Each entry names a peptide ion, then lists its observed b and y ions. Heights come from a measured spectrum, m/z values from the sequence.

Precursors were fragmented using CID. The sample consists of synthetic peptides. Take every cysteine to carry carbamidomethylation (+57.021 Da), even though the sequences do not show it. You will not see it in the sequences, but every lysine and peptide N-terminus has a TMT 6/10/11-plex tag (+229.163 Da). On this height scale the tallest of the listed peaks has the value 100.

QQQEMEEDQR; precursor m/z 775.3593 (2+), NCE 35
303.178/68 (y(2))
358.229/7 (b(1))
418.204/2 (y(3))
468.690/1 (y(7)++)
486.287/9 (b(2))
547.247/10 (y(4))
596.749/3 (y(9)++)
614.346/5 (b(3))
676.290/6 (y(5))
743.389/22 (b(4))
807.330/8 (y(6))
874.429/14 (b(5))
936.373/2 (y(7))
1003.472/16 (b(6))
1064.431/5 (y(8))
1132.514/12 (b(7))
1192.490/5 (y(9))
1247.541/100 (b(8))
1375.600/4 (b(9))

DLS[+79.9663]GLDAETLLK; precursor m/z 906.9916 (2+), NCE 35
345.197/18 (b(1))
376.276/100 (y(1))
458.281/15 (b(2))
489.360/30 (y(2))
509.803/5 (y(7)++)
566.345/2 (y(8)++)
594.855/12 (y(9)++)
602.444/16 (y(3))
625.280/7 (b(3))
678.355/14 (y(10)++)
682.301/43 (b(4))
703.492/25 (y(4))
734.897/7 (y(11)++)
795.385/17 (b(5))
832.534/55 (y(5))
910.412/3 (b(6))
981.449/7 (b(7))
1018.598/18 (y(7))
1110.492/13 (b(8))
1131.682/9 (y(8))
1188.704/35 (y(9))
1324.624/2 (b(10))
1355.702/6 (y(10))
1437.708/23 (b(11))
1468.786/8 (y(11))

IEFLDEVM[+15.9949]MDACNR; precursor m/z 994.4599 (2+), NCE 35
472.297/25 (b(2))
520.230/100 (y(4))
619.365/12 (b(3))
732.449/12 (b(4))
847.476/100 (b(5))
913.332/12 (y(7))
976.519/38 (b(6))
1075.587/25 (b(7))
1141.443/50 (y(9))
1256.470/12 (y(10))
1468.690/38 (b(10))

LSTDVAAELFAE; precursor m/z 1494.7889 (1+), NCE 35
531.334/4 (b(3))
646.361/69 (b(4))
745.429/25 (b(5))
816.466/34 (b(6))
887.504/36 (b(7))
1016.546/100 (b(8))
1129.630/96 (b(9))
1276.699/90 (b(10))
1347.736/67 (b(11))

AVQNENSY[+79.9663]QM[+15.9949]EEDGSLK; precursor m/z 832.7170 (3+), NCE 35
301.207/9 (b(1))
317.210/2 (y(4)++)
376.276/100 (y(1))
400.276/8 (b(2))
439.245/2 (y(6)++)
489.360/56 (y(2))
503.766/5 (y(7)++)
528.334/11 (b(3))
576.392/22 (y(3))
577.284/19 (y(8)++)
633.413/35 (y(4))
641.313/16 (y(9)++)
642.377/11 (b(4))
748.440/42 (y(5))
762.828/10 (y(10)++)
771.420/26 (b(5))
806.344/40 (y(11)++)
863.366/7 (y(12)++)
877.483/20 (y(6))
885.463/26 (b(6))
927.887/6 (y(13)++)
972.495/14 (b(7))
984.908/2 (y(14)++)
1006.525/13 (y(7))
1048.938/4 (y(15)++)
1098.472/3 (y(16)++)
1153.561/5 (y(8))
1215.524/28 (b(8))
1281.619/2 (y(9))
1343.583/21 (b(9))
1490.618/9 (b(10))
1619.661/2 (b(11))

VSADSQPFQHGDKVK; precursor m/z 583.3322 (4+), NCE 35
329.239/2 (b(1))
376.276/5 (y(1))
381.241/12 (y(6)+++)
416.271/3 (b(2))
416.805/19 (y(3)++)
423.927/2 (y(7)+++)
472.950/1 (y(8)+++)
474.318/6 (y(4)++)
475.344/3 (y(2))
487.308/8 (b(3))
502.829/3 (y(5)++)
505.301/100 (y(9)+++)
547.987/1 (y(10)+++)
571.358/75 (y(6)++)
576.998/7 (y(11)+++)
602.335/33 (b(4))
615.340/1 (y(12)+++)
619.328/3 (b(13)+++)
635.388/13 (y(7)++)
639.019/1 (y(13)+++)
652.351/4 (b(14)+++)
663.836/8 (b(10)++)
668.030/5 (y(14)+++)
689.367/10 (b(5))
692.346/3 (b(11)++)
708.922/16 (y(8)++)
749.860/7 (b(12)++)
757.448/76 (y(9)++)
817.425/40 (b(6))
832.602/2 (y(3))
1061.547/2 (b(8))
1189.605/3 (b(9))

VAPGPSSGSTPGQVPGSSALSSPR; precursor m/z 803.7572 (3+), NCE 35
272.172/3 (y(2))
329.239/4 (b(1))
359.204/10 (y(3))
400.276/24 (b(2))
446.236/8 (y(4))
479.751/29 (y(10)++)
497.328/1 (b(3))
529.285/3 (y(11)++)
554.350/6 (b(4))
559.320/4 (y(5))
593.315/3 (y(12)++)
630.357/4 (y(6))
651.403/3 (b(5))
670.352/62 (y(14)++)
717.389/32 (y(7))
720.876/8 (y(15)++)
738.435/10 (b(6))
764.392/11 (y(16)++)
792.902/8 (y(17)++)
825.467/7 (b(7))
836.418/3 (y(18)++)
861.442/8 (y(9))
879.935/3 (y(19)++)
882.488/8 (b(8))
928.461/1 (y(20)++)
956.972/3 (y(21)++)
958.495/100 (y(10))
969.520/8 (b(9))
1005.498/6 (y(22)++)
1041.016/6 (y(23)++)
1057.564/12 (y(11))
1070.568/42 (b(10))
1185.622/3 (y(12))
1242.644/1 (y(13))
1339.696/19 (y(14))
1352.701/3 (b(13))
1451.769/18 (b(14))

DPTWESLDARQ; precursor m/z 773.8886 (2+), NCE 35
301.666/14 (y(5)++)
345.197/43 (b(1))
374.215/57 (y(3))
442.250/29 (b(2))
489.242/14 (y(4))
502.743/29 (y(8)++)
543.298/29 (b(3))
602.326/14 (y(5))
689.358/29 (y(6))
700.854/29 (b(10)++)
729.377/57 (b(4))
858.419/29 (b(5))
1173.562/100 (b(8))
1202.580/57 (y(10))

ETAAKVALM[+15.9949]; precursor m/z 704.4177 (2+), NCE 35
480.300/15 (b(5)++)
529.834/31 (b(6)++)
565.353/62 (b(7)++)
621.895/100 (b(8)++)

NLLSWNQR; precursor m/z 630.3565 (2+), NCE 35
303.178/5 (y(2))
344.213/57 (b(1))
345.670/18 (y(5)++)
417.220/8 (y(3))
457.297/70 (b(2))
570.381/100 (b(3))
603.300/23 (y(4))
657.413/57 (b(4))
690.332/58 (y(5))
803.416/70 (y(6))
843.493/22 (b(5))
916.500/48 (y(7))
957.536/33 (b(6))
1085.594/25 (b(7))

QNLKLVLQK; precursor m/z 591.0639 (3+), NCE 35
188.642/2 (y(1)++)
358.229/17 (b(1))
358.747/4 (y(4)++)
376.276/40 (y(1))
415.289/15 (y(5)++)
471.810/72 (b(4)++)
472.272/53 (b(2))
504.334/50 (y(2))
528.352/99 (b(5)++)
577.887/90 (b(6)++)
593.918/11 (y(6)++)
617.418/100 (y(3))
634.429/53 (b(7)++)
650.460/13 (y(7)++)
698.458/54 (b(8)++)
707.482/85 (y(8)++)
716.487/41 (y(4))
829.571/26 (y(5))
942.614/2 (b(4))
1055.698/3 (b(5))
1154.766/5 (b(6))
1267.850/4 (b(7))

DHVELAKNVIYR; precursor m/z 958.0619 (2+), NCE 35
338.182/1 (y(2))
345.197/7 (b(1))
451.266/4 (y(3))
482.256/8 (b(2))
550.335/3 (y(4))
581.324/6 (b(3))
603.382/1 (y(8)++)
626.377/1 (b(7)++)
664.378/2 (y(5))
683.398/6 (b(8)++)
710.367/9 (b(4))
717.438/3 (y(10)++)
732.932/8 (b(9)++)
785.967/100 (y(11)++)
789.474/7 (b(10)++)
823.451/7 (b(5))
871.006/8 (b(11)++)
894.488/11 (b(6))
1021.636/6 (y(6))
1092.673/10 (y(7))
1205.757/12 (y(8))
1251.746/3 (b(7))
1334.799/11 (y(9))
1365.789/3 (b(8))
1433.868/4 (y(10))
1464.858/2 (b(9))
1570.927/13 (y(11))
1741.005/8 (b(11))